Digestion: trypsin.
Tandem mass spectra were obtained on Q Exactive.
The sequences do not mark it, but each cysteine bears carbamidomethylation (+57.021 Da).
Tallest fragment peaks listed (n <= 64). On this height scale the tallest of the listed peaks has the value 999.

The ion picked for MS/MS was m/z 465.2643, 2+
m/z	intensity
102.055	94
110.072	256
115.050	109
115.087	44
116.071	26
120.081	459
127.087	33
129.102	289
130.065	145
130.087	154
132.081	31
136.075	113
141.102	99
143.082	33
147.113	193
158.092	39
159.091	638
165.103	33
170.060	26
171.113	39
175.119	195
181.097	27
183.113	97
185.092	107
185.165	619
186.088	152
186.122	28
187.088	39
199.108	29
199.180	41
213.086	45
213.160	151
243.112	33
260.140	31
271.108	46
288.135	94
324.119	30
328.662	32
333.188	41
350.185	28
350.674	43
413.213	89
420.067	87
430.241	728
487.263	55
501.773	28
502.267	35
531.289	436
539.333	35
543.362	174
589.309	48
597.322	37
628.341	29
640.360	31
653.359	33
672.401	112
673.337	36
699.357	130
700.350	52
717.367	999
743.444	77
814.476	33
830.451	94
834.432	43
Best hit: VLWTPTGR (confidence 0.99)
Calculated mass: 928.5131 Da
Share of listed intensity explained: 54%
Backbone bonds with an ion: 6 of 7
Precursor neutral mass: 928.514 Da
Residues the ladder does not order: T6-G7
Peaks accounted for: 717.37 is y6, 430.24 is y4, 159.09 is W immonium, 185.17 is a2, 531.29 is y5, 175.12 is y1, 213.16 is b2, 699.36 is y6-H2O, 288.14 is int(WT), 830.45 is y7, 413.21 is y4-NH3, 350.67 is y6-NH3++, 333.19 is y3, 158.09 is y1-NH3, 171.11 is int(TP-CO), 260.14 is int(WT-CO), 199.11 is int(TP), 350.19 is y6-H2O++, 181.10 is int(TP-H2O)